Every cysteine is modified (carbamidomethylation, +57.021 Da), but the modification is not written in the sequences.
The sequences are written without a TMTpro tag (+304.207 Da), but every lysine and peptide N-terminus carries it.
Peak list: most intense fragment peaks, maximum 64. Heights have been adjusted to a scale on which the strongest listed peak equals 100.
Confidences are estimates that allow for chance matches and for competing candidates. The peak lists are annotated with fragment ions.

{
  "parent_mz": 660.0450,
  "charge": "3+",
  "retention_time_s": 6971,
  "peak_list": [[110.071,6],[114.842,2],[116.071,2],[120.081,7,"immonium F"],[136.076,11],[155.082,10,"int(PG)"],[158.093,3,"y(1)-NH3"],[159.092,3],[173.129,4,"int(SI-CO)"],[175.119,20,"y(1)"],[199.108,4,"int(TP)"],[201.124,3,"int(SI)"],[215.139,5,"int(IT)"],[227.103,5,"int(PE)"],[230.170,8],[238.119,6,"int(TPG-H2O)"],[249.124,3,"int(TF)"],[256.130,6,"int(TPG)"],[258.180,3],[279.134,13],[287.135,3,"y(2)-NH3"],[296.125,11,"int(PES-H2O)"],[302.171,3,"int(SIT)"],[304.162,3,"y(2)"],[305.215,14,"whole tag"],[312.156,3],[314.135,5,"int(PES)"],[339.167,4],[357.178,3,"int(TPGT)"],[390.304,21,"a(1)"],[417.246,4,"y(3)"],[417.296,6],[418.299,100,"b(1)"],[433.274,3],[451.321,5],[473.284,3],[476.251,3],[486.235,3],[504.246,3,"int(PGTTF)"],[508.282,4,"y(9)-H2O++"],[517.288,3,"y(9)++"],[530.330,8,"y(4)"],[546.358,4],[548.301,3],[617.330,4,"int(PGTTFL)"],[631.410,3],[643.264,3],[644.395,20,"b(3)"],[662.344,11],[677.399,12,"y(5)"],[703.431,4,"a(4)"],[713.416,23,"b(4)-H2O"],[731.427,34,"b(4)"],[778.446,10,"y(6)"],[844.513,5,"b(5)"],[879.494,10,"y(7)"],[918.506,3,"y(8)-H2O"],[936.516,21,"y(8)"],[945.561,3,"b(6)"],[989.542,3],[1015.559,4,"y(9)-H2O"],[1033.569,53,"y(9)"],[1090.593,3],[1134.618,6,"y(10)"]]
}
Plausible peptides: {"IPESITPGTTFLIER": "99%"}
Modified residues: only the fixed ones | Elemental formula: C84[13C]7H149N19[15N]2O27 | Calculated monoisotopic mass: 1977.1107 Da | Mass error: +1.2 ppm | Explained intensity: 81% | Protein: Protocadherin beta-2 (PCDHB2, Q9Y5E7) | Residues: 144-158 | Observed mass: 1977.113 Da | Order taken from the database: P2-E3

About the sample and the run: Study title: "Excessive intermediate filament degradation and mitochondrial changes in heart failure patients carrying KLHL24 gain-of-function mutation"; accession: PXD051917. The analysed material came from Homo sapiens. Protease: trypsin. The instrument was Orbitrap Exploris 480, and the fragmentation method was HCD.